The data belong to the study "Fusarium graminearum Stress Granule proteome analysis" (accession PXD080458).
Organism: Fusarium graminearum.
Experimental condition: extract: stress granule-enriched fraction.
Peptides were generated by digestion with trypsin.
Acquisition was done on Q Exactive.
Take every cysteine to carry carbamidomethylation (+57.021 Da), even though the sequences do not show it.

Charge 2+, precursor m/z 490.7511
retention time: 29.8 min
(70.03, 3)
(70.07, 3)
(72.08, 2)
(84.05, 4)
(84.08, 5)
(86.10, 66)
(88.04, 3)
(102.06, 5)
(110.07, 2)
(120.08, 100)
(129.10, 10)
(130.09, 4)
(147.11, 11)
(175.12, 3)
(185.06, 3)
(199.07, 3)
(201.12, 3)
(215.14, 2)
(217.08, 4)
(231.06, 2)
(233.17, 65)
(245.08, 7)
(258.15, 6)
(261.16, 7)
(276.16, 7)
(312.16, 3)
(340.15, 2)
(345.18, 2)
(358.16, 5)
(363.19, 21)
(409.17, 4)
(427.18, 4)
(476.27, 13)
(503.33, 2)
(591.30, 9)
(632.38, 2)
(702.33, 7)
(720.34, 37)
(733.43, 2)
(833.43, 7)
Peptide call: FIEDISEK 99%
Calculated mass: 979.4862 Da
Explained intensity: 91%
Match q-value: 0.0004
Source protein: Thioesterase domain-containing protein (FUG_LOCUS511814, A0A4E9EJC0)
Residues: 514-521
Organism: Gibberella zeae
Observed mass: 979.488 Da
Residues the ladder does not order: none
Peak annotations:
ion	m/z
Imm-E-H2O	84.05
Imm-K-NH3	84.08
Imm-L/I	86.10
Imm-D	88.04
Imm-E	102.06
Imm-F	120.08
y1-H2O	129.10
y1-NH3	130.09
y1	147.11
internal SE-H2O	199.07
internal IS	201.12
internal SE	217.08
a2	233.17
internal ED	245.08
y2-H2O	258.15
b2	261.16
y2	276.16
internal IED-H2O	340.15
y3-H2O	345.18
internal IED	358.16
y3	363.19
y4	476.27
y5	591.30
y6-H2O	702.33
y6	720.34
y7	833.43